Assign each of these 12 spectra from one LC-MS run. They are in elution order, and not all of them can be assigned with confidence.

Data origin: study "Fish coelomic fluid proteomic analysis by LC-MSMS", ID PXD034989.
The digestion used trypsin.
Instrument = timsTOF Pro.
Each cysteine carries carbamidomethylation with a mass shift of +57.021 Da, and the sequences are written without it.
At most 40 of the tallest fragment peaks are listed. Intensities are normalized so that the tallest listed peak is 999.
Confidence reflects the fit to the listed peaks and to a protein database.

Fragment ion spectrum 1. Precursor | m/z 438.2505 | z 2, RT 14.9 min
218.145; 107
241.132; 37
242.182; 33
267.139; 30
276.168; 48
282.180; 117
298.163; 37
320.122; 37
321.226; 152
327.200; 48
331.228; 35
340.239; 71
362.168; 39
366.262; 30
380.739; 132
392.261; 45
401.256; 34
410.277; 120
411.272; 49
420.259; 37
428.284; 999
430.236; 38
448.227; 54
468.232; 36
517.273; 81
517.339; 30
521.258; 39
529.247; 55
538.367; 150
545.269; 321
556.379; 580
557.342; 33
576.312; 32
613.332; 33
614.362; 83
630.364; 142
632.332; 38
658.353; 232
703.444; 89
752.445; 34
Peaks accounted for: y2 +AK (218.145); y3 +L (331.228); y4 +P (428.284); y5 +K (556.379); y6 +F (703.444); y7++ +G (380.739); b3 +DGF (320.122); b5 +KP (545.269); b6 +L (658.353); a5 (517.273); int(FK) (276.168); int(PLA) (282.180)
Proposed peptide: DGFKPLAK - near certain
Modifications: none; Formula: C41H66N10O11; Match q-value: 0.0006

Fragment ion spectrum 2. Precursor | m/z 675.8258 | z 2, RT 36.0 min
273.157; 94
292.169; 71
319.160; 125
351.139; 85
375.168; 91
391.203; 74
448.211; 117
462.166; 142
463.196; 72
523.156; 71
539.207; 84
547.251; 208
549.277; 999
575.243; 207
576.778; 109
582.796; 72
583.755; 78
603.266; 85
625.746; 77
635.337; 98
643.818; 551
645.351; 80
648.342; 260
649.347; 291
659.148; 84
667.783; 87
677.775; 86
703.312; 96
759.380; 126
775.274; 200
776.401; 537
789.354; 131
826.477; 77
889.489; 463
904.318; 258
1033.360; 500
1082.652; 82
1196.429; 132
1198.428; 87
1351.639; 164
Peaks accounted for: y4 (549.277); y5 +V (648.342); y6 +Q (776.401); y7 +L (889.489); b4 (462.166); b5 +L (575.243); b6 +Q (703.312); y6-NH3 (759.380); a5 (547.251); int(PYN) (375.168)
Proposed peptide: M[+15.9949]ADQLQVPYNR - very likely
Modifications: oxidation on M1; Formula: C57H91N17O19S; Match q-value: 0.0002

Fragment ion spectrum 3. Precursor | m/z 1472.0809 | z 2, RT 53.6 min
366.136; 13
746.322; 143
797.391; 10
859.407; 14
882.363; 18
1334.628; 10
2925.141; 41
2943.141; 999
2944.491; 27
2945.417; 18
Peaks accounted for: y6 (746.322); y7 +I (859.407); b7 (882.363); precursor (2943.141)
Proposed peptide: ETYCQSICGDCTYESTEIPAECNR - toss-up

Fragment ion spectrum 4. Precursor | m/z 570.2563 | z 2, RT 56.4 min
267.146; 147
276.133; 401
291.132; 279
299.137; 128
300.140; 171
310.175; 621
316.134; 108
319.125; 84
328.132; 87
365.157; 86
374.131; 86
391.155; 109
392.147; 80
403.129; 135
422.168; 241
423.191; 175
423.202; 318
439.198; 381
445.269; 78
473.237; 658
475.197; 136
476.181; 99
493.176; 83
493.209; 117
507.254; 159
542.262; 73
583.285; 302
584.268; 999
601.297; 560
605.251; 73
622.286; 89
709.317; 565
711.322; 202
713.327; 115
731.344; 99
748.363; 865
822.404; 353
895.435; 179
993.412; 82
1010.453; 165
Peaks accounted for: y2 +YK (310.175); y3 +Y (473.237); y4 +Q (601.297); y5 +F (748.363); y6 +F (895.435); y7 +D (1010.453); b3 +EDF (392.147); b7 (993.412); y4-H2O (583.285); y4-NH3 (584.268); y5-NH3 (731.344); b3-H2O (374.131); int(FQ) (276.133); int(FFQ) (423.202); int(FQY) (439.198)
Proposed peptide: EDFFQYYK - near certain
Modifications: none; Formula: C56H70N10O16; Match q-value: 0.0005

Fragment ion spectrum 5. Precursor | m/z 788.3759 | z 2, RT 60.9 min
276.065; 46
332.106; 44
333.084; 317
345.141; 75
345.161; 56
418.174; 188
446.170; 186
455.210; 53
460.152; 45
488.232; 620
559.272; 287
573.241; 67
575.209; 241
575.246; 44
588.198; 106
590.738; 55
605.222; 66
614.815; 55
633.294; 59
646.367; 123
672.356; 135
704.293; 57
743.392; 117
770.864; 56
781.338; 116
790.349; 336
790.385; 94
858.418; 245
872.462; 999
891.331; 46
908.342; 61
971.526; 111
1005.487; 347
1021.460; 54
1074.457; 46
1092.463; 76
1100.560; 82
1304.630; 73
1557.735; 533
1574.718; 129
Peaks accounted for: y6 (646.367); y8 +PE (872.462); y9 +V (971.526); y10 +E (1100.560); b3 +QSE (345.141); b5 +ME (605.222); b6 +V (704.293); b5-NH3 (588.198); int(EVPE) (455.210)
Proposed peptide: QSEMEVPEAFGPVR - very likely
Modifications: none; Formula: C68H106N18O23S; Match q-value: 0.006

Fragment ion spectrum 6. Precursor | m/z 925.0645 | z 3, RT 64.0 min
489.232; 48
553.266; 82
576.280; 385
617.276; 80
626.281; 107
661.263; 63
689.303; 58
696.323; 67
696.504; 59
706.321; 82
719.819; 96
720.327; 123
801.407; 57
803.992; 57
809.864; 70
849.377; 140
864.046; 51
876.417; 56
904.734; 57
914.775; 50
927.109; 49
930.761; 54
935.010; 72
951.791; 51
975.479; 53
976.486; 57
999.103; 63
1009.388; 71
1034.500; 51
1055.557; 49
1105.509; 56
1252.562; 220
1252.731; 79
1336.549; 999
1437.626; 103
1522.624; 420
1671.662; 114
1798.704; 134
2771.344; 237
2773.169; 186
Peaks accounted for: y5 (576.280); y7 +GS (720.327); y8 +E (849.377); y9 +C (1009.388); y12 +PTE (1336.549); y13 +W (1522.624); y15 +EM[+15.9949] (1798.704); b4 (489.232); b8 (876.417); b9 +V (975.479); b12 +EM[+15.9949]W (1437.626); precursor (2773.169); b9 isotope (976.486)
Proposed peptide: YPLDSQATVEM[+15.9949]WPTECEGSPACTK - very likely
Modifications: oxidation on M11; Formula: C117H177N29O43S3; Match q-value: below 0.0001

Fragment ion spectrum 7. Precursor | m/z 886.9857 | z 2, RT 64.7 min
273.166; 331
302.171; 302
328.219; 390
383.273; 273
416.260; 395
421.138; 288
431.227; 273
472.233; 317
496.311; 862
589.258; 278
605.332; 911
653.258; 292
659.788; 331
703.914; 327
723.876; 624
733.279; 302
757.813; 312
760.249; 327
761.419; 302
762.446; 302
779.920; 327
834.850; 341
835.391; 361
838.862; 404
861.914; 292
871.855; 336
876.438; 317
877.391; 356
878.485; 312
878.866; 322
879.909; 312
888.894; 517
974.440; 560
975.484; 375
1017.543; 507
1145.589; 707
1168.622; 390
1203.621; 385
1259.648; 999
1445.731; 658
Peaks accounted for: y5 (605.332); y7 +GV (761.419); y9 +QQ (1017.543); y10 +Q (1145.589); y12 +GG (1259.648); y14 +SV (1445.731); y15++ +I (779.920); b3 +TLI (328.219); b12 (1168.622); b5-H2O (496.311); int(YGLP) (431.227)
Proposed peptide: TLISVGGQQQGVYGLPR - very likely
Modifications: none; Formula: C78H129N23O24; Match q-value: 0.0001

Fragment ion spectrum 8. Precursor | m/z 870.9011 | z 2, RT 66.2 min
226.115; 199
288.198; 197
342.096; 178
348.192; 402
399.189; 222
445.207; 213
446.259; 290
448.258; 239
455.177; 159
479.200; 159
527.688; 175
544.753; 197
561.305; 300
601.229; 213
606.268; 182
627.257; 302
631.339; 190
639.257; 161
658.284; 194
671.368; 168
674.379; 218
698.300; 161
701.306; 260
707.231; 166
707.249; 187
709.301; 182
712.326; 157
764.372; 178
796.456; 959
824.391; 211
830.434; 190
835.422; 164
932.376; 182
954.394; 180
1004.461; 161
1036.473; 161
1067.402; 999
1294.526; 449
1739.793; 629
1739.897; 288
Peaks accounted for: y9 (1067.402); y11 +NI (1294.526); b3 +TFV (348.192); b5 +VN (561.305); b6 +I (674.379); y11-NH3++ (639.257)
Proposed peptide: TFVVNICDEVAECGK - very likely
Modifications: only the fixed ones; Formula: C73H117N19O26S2; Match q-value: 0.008

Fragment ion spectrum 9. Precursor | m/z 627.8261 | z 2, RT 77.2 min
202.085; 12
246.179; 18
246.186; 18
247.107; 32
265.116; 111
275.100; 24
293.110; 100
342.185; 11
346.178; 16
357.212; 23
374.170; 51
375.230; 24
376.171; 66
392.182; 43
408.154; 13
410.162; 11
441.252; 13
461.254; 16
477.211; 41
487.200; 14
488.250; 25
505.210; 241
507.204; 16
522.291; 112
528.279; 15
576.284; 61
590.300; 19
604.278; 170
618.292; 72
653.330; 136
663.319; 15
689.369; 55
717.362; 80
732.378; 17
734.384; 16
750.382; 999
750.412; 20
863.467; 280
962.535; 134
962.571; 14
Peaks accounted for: y2 +VK (246.179); y4 +FE (522.291); y5 +M (653.330); y6 +P (750.382); y7 +L (863.467); y8 +V (962.535); b2 +EY (293.110); b3 +V (392.182); y3-H2O (357.212); y6-H2O (732.378); b2-H2O (275.100); b3-H2O (374.170); a2 (265.116); int(LPM) (342.185); int(PMF) (376.171); int(VLPM) (441.252); int(PMFE) (505.210); int(PMFEV) (604.278)
Proposed peptide: EYVLPMFEVK - near certain
Modifications: none; Formula: C60H91N11O16S; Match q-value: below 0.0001

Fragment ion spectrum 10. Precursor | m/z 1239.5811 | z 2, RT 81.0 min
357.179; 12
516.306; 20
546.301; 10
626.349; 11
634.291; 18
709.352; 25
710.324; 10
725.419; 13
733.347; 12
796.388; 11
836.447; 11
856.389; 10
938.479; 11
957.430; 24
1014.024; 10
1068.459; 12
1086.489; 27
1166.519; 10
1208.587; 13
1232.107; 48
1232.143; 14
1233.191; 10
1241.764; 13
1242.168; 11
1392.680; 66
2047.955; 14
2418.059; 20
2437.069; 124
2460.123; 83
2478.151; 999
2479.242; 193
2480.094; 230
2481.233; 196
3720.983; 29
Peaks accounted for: y4 (516.306); y7 +YCV (938.479); y11 (1392.680); b5 (546.301); b6 +Y (709.352); b7 +M[+15.9949] (856.389); b8 +T (957.430); b9 +E (1086.489); b9-H2O (1068.459); precursor (2478.151)
Proposed peptide: GFEVIYM[+15.9949]TEPIDEYCVQQLK - toss-up or GFEVLYM[+15.9949]TEPIDEYCVQQLK - toss-up
The I/L forms fit the peaks equally well.

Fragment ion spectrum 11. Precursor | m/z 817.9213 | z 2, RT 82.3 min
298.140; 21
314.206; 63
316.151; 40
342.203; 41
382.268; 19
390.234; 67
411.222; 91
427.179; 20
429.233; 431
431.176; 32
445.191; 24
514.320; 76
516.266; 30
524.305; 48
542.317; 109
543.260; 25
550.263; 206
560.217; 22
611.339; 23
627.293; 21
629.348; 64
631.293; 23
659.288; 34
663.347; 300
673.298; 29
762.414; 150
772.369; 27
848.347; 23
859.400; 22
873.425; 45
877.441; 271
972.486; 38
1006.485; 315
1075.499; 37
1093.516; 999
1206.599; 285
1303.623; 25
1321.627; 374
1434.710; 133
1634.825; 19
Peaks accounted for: y4 (390.234); y5 +C (550.263); y6 +L (663.347); y7 +V (762.414); y8 +D (877.441); y9 +E (1006.485); y10 +S (1093.516); y11 +I (1206.599); y12 +D (1321.627); y13 +I (1434.710); b3 +SLI (314.206); b4 +D (429.233); b5 +I (542.317); b6 +S (629.348); b8 +ED (873.425); b9 +V (972.486); y10-H2O (1075.499); y12-H2O (1303.623); b4-H2O (411.222); b5-H2O (524.305); b6-H2O (611.339); a5 (514.320); precursor (1634.825); int(DIS-H2O) (298.140); int(DIS) (316.151); int(LID) (342.203); int(SEDV) (431.176); int(DISE) (445.191)
Proposed peptide: SLIDISEDVLCSGVK - near certain
Modifications: only the fixed ones; Formula: C69H119N17O26S; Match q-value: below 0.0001

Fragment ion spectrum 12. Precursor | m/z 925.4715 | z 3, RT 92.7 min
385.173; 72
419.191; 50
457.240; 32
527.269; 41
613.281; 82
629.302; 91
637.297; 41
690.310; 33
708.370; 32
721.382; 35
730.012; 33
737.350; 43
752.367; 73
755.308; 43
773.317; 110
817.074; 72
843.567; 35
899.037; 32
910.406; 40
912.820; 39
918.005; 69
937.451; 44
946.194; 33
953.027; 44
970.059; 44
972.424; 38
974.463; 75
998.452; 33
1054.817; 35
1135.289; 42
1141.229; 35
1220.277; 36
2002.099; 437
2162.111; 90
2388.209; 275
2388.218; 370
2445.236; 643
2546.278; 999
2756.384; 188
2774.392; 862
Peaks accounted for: y9++ (527.269); y17++ (953.027); y18 +P (2002.099); y19 +C (2162.111); y21 +PE (2388.218); y22 +G (2445.236); y23 +T (2546.278); b6 (613.281); b7 +C (773.317); b7-H2O (755.308); precursor (2774.392); int(TGPE) (385.173); int(VDGF) (419.191)
Proposed peptide: DITGPECPAGFIRPPLIM[+15.9949]LSVDGFR - very likely
Modifications: oxidation on M18; Formula: C124H196N32O36S2; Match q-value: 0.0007